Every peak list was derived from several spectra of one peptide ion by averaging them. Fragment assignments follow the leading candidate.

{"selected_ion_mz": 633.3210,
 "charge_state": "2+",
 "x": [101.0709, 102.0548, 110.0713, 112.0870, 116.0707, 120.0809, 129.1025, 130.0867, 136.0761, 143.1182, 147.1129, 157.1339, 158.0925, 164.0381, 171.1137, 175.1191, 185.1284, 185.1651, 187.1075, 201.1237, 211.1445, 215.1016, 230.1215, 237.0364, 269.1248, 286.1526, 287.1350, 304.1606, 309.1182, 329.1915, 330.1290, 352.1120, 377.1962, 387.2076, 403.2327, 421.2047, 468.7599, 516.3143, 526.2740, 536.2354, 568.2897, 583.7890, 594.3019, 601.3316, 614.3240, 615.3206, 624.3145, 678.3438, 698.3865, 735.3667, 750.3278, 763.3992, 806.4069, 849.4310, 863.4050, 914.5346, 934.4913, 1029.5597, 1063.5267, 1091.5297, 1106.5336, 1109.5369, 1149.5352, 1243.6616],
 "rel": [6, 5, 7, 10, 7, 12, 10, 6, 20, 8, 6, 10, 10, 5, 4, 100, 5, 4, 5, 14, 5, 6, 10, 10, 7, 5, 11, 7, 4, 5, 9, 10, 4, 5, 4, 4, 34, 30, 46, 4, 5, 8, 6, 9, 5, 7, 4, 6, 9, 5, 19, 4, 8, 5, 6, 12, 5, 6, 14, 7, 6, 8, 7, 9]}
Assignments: 102.0548: imm(E) | 112.0870: imm(R-NH3) | 158.0925: y1-NH3 | 175.1191: y1 | 286.1526: y2-H2O | 287.1350: y2-NH3 | 304.1606: y2 | 352.1120: b3 | 403.2327: y3 | 516.3143: y4 | 536.2354: b5 | 583.7890: y10^2 | 614.3240: y5-NH3 | 624.3145: p-H2O^2 | 750.3278: b7 | 863.4050: b8 | 914.5346: y8 | 1029.5597: y9 | 1063.5267: a10 | 1091.5297: b10 | 1149.5352: y10-NH3
Best candidate: VDDLAVDLVER with a sodium ion in place of a proton (+21.982 Da); the site is not settled [confident]
Protein: Formate acetyltransferase 1 (pflB, P09373)

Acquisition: Species sampled: Escherichia coli. Fragmented using HCD.